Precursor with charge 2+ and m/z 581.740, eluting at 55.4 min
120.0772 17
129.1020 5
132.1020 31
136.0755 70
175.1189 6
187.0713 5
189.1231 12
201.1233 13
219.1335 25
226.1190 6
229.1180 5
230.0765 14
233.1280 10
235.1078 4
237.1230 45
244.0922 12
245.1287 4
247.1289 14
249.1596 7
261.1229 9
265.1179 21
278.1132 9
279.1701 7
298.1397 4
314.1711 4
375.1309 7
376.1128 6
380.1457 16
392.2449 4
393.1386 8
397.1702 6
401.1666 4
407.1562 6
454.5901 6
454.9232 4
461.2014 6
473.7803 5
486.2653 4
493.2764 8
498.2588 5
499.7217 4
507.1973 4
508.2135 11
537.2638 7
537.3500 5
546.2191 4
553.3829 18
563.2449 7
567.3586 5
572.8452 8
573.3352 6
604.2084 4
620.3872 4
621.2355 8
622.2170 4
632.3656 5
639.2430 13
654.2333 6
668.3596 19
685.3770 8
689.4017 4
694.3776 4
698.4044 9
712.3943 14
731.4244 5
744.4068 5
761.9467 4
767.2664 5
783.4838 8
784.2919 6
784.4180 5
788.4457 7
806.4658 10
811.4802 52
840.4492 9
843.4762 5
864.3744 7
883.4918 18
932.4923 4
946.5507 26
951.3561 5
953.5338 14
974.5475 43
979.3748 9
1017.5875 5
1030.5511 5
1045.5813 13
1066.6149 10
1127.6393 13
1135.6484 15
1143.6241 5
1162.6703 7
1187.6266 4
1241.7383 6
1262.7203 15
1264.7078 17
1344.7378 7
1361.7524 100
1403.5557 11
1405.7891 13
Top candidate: TYDQMYNDL
Match confidence: secure
PTMs: none | Calculated mass: 1161.4648 Da | Explained intensity: 22% | Bond coverage: 5 of 8 | Organism: Homo sapiens | Order not shown by the fragments: T1-Y2, Q4-M5, Y6-N7
Peak annotations: {"y1": 132.1020, "y2": 247.1289, "b2": 265.1179, "b3": 380.1457, "b5": 639.2430, "y2-H2O": 229.1180, "b5-H2O": 621.2355, "b5-NH3": 622.2170, "b6-H2O": 784.2919, "a2": 237.1230, "internal-DQM": 375.1309, "internal-YND": 393.1386, "internal-YDQ": 407.1562, "Y immonium": 136.0755}
Another precursor seems to contribute: LPRVTPFYAV (2+, m/z 581.83): y2 189.1231, b5 567.3586, b7 811.4802, b8 974.5475, b9 1045.5813

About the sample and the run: Material from Homo sapiens was analysed. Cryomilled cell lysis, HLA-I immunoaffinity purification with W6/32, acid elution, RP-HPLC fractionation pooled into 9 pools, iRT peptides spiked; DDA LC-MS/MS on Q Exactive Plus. Sample details: strain: C1R.B*07:02; material: B-lymphoblastoid cells; genotype: transfected with HLA-B*07:02; treatment: uninfected; extract: HLA class I peptides immunopurified with W6/32 antibody; fraction: pool 7. Digestion: none; peptides measured without protease treatment.